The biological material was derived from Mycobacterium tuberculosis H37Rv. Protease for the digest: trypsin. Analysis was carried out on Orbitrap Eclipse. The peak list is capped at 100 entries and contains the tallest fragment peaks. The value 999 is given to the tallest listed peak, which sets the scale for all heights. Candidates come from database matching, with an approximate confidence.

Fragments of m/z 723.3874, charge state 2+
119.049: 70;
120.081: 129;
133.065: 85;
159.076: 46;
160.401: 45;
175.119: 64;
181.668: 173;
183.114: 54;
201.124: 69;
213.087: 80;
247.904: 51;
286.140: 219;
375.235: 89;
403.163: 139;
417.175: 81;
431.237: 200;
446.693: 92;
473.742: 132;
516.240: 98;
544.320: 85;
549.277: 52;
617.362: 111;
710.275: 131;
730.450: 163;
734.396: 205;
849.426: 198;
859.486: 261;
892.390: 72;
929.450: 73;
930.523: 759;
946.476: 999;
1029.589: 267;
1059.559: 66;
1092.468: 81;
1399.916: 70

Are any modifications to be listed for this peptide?
No.

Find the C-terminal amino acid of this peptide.
That is arginine (R).

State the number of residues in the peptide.
13 residues long.

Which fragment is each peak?
y1	175.119
b3	286.140
y3	375.235
internal GDMV	403.163
b4	417.175
b5	516.240
y5	617.362
y6	730.450
y7	859.486
y8	930.523
y9	1029.589

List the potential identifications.
LGDMVAELIELSR
Posterior probability: 0.99

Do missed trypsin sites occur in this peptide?
None.

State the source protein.
Sensor-like histidine kinase SenX3 (senX3, P9WGK5), residues 207 to 219.

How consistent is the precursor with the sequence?
That is an error of +0.5 ppm, since the calculated m/z is 723.3871.

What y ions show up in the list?
y1, y3, y5, y6, y7, y8 and y9.